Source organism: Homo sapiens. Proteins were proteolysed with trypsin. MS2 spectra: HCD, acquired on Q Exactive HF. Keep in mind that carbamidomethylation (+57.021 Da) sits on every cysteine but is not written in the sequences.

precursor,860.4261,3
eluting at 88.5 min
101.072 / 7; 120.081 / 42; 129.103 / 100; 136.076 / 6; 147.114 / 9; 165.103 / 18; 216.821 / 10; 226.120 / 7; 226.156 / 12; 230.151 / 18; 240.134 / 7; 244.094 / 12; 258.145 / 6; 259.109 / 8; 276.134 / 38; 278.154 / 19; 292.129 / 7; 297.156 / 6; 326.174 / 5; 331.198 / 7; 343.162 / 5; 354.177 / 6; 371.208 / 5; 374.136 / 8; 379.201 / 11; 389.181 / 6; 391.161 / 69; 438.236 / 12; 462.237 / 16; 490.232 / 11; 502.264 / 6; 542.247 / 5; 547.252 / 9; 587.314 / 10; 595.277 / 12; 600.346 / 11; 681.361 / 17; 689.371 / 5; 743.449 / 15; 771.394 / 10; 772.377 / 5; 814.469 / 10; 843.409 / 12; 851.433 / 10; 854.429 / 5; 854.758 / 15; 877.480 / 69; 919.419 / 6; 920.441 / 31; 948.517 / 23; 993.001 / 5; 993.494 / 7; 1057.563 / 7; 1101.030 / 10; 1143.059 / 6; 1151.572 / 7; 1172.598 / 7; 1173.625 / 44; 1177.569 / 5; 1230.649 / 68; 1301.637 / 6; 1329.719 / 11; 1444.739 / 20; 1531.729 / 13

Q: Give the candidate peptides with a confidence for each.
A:
* KPYQLIAQDN(+0.98)ETEKPIDSETKM - 98%

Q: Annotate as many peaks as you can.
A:
101.072  immonium Q
136.076  immonium Y
226.156  b2
278.154  y2
326.174  PID internal
371.208  b3-H2O
379.201  y3
389.181  PYQ internal
490.232  y4-H2O
502.264  PYQL internal
542.247  PIDSE internal
595.277  y5
743.449  b6
854.429  p-H2O 3+
854.758  p-NH3 3+
920.441  y8
993.001  b17 2+
993.494  b17 2+ 13C
1057.563  b9
1101.030  b19 2+
1143.059  b20-NH3 2+
1151.572  b20 2+
1172.598  b10
1177.569  y10
1301.637  b11
1531.729  b13

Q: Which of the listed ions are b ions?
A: b2, b6, b9, b10, b11, b13, b17, b19 and b20.